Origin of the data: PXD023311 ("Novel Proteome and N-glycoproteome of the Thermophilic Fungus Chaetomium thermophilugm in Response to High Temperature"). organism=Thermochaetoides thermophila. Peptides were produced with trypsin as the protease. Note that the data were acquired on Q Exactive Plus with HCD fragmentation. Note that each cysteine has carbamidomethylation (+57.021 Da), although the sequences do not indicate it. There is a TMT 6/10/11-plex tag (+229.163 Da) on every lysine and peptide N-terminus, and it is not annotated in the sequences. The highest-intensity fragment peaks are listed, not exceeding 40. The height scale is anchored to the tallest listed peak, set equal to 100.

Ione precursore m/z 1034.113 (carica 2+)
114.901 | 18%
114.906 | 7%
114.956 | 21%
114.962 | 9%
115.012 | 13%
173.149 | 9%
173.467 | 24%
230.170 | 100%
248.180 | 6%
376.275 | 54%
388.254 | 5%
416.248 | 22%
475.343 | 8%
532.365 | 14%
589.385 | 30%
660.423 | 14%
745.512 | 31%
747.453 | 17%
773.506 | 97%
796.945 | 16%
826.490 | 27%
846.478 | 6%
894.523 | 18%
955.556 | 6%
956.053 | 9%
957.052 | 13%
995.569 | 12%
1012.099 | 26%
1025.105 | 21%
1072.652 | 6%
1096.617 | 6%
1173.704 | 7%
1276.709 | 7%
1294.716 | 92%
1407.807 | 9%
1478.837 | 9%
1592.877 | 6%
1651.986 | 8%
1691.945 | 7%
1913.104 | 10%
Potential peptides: {"WKPTTTFSAGGVK": "99%"}
PTMs: only the fixed ones | Elemental formula: C88[13C]12H158N19[15N]3O24 | Measured neutral mass: 2066.211 Da | Order taken from the database: P3-T4
Assignments: [(230.170, "whole tag"), (773.506, "b2"), (1294.716, "y11"), (376.275, "y1"), (745.512, "a2"), (589.385, "y4"), (826.490, "y12 2+"), (416.248, "b1"), (1025.105, "parent-H2O 2+"), (894.523, "y7"), (747.453, "y6"), (796.945, "b11 2+"), (532.365, "y3"), (660.423, "y5"), (995.569, "y8"), (1478.837, "b9"), (1407.807, "b8"), (475.343, "y2"), (1651.986, "y12"), (1691.945, "b12"), (1276.709, "y11-H2O"), (1173.704, "b6"), (1072.652, "b5"), (846.478, "b12 2+"), (1592.877, "b11"), (1096.617, "y9"), (388.254, "a1")]